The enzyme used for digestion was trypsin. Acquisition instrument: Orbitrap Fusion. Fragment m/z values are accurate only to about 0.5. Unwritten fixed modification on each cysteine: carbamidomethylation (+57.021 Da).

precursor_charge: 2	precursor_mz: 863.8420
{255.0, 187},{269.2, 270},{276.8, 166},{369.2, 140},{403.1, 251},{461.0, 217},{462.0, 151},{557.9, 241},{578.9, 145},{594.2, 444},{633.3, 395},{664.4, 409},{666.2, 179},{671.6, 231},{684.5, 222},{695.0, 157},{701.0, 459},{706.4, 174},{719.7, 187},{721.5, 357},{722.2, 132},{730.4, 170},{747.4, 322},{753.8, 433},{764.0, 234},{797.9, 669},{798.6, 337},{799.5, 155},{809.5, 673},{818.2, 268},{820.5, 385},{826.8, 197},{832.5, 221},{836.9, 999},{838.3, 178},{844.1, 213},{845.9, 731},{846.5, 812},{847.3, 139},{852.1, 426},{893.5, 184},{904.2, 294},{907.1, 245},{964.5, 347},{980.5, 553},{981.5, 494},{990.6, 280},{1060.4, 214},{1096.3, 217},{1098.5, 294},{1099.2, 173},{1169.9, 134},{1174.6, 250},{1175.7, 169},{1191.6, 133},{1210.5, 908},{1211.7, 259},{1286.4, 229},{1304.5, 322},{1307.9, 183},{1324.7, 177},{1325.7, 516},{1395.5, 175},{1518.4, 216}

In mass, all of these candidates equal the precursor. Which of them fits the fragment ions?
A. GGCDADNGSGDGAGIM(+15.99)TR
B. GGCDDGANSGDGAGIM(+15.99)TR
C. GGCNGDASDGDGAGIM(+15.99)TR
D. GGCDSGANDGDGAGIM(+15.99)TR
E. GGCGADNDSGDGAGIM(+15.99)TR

GGCGADNDSGDGAGIM(+15.99)TR (E). b and y ions with a match: 9 for A, 9 for B, 7 for C, 7 for D and 11 for E.

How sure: near certain, 99%
Ion assignments: 980.5 = y10 | 664.4 = y6 | 721.5 = y7 | 1304.5 = b15 | 747.4 = b8 | 893.5 = y9 | 1324.7 = y13 | 1395.5 = y14 | 730.4 = b8-NH3 | 1191.6 = b14 or y12-H2O